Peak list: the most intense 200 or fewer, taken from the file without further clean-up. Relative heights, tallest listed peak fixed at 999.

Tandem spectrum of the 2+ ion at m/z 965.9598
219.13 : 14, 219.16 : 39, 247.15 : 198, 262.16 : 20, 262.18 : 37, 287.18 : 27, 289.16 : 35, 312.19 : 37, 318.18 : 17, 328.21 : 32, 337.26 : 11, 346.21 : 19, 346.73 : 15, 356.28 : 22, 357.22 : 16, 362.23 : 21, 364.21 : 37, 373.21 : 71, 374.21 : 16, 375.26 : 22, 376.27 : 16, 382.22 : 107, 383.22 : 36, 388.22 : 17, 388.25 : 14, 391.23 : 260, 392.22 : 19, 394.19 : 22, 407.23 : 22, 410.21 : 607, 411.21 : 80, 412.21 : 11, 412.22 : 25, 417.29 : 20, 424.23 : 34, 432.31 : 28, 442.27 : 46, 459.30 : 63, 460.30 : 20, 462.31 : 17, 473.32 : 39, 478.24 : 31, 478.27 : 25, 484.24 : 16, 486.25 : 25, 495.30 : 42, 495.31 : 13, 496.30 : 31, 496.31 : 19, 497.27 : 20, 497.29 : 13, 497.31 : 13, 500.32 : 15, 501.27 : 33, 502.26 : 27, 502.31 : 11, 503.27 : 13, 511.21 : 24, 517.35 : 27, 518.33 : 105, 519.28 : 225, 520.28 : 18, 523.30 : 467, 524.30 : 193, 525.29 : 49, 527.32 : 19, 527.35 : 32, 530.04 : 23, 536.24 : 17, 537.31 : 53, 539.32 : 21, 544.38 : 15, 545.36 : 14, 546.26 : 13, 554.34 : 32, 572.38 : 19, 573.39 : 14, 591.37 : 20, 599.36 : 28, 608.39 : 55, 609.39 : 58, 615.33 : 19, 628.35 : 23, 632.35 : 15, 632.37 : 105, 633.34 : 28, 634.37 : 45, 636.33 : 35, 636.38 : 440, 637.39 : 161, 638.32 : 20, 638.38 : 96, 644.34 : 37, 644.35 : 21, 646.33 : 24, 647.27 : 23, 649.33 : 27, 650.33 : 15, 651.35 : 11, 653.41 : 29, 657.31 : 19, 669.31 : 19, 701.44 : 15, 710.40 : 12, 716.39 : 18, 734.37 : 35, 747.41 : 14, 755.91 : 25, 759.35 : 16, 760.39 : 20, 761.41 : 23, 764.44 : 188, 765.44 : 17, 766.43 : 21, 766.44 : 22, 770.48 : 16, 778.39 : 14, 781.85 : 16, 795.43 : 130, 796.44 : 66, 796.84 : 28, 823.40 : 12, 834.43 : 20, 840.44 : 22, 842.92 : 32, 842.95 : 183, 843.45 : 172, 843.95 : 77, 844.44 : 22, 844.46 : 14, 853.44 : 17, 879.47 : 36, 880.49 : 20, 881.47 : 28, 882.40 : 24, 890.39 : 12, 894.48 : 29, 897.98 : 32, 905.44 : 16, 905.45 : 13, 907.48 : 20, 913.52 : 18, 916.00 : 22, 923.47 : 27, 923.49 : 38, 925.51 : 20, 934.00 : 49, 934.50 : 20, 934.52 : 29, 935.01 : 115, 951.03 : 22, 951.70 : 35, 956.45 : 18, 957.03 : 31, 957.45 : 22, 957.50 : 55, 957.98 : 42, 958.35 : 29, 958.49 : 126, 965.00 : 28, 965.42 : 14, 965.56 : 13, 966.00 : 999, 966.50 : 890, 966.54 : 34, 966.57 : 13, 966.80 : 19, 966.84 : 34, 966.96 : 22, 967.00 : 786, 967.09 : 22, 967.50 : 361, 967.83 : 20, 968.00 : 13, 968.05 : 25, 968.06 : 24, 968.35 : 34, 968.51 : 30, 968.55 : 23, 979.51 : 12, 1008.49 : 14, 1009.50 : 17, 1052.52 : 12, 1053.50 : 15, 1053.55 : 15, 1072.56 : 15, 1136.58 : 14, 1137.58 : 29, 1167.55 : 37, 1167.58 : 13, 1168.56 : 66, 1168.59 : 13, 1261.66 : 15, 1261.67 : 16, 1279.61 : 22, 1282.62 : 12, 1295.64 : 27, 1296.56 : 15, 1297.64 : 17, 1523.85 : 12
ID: M(+15.99)VYLLQDEQYLQEDK, probability 0.99
Chemical formula: C85H131N19O30S
Intensity explained: 36%
Backbone bonds with an ion: 12 of 14
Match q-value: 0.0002
Source protein: Low affinity vacuolar monovalent cation/H(+) antiporter (VNX1, P42839)
Position in protein: 297-311
Taxon: Saccharomyces cerevisiae
Observed mass: 1929.905 Da
Order not fixed by the main ion series: M1-V2, D14-K15
Fragment assignments:
| m/z | ion |
|---|---|
| 219.16 | a2 |
| 247.15 | b2 |
| 262.18 | y2 |
| 373.21 | y3-H2O |
| 382.22 | a3 |
| 391.23 | y3 |
| 410.21 | b3 |
| 411.21 | b3 13C |
| 495.30 | a4 |
| 501.27 | y4-H2O |
| 519.28 | y4 |
| 520.28 | y4 13C |
| 523.30 | b4 |
| 524.30 | b4 13C |
| 608.39 | a5 |
| 615.33 | y5-NH3 |
| 632.37 | y5 |
| 633.34 | y5 13C |
| 636.38 | b5 |
| 637.39 | b5 13C |
| 747.41 | b6-NH3 |
| 764.44 | b6 |
| 765.44 | b6 13C |
| 778.39 | y6-NH3 |
| 795.43 | y6 |
| 796.44 | y6 13C |
| 842.95 | y13^2 |
| 879.47 | b7 |
| 880.49 | b7 13C |
| 905.44 | y7-H2O |
| 923.49 | y7 |
| 1008.49 | b8 |
| 1052.52 | y8 |
| 1136.58 | b9 |
| 1167.55 | y9 |
| 1282.62 | b10-NH3 |
| 1295.64 | y10 |
| 1296.56 | y10 13C |

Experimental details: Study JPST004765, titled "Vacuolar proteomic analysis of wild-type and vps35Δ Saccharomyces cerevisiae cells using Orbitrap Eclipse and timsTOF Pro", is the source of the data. The specimen is from Saccharomyces cerevisiae. Vacuoles isolated from stationary-phase yeast cells; label-free LC-MS/MS acquired on Orbitrap Eclipse and timsTOF Pro for cross-validation. Digestion of the proteins employed trypsin. Fragments were measured at unit resolution, so match them within 0.5 m/z.